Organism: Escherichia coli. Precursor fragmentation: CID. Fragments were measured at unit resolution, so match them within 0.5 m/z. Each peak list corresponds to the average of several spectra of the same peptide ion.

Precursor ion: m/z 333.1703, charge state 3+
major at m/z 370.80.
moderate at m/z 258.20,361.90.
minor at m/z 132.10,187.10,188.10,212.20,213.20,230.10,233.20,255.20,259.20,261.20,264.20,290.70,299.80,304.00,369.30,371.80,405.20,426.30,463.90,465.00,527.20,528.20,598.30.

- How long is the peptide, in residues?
  Its length is 10 residues.

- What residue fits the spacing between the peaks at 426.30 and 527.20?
  The gap amounts to 100.90; the matching residue is threonine (T) at residue mass 101.05.

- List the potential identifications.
  AWAAATGGHR
Match confidence: 99%

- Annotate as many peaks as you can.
  426.30: y4 | 527.20: y5 | 264.20: y5^2+ | 598.30: y6 | 299.80: y6^2+ | 370.80: y8^2+ | 463.90: y9^2+ | 258.20: b2 | 290.70: y6-H2O^2+ | 361.90: y8-H2O^2+ | 230.10: a2 | 528.20: y5 13C

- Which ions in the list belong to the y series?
  y4, y5, y6, y8 and y9.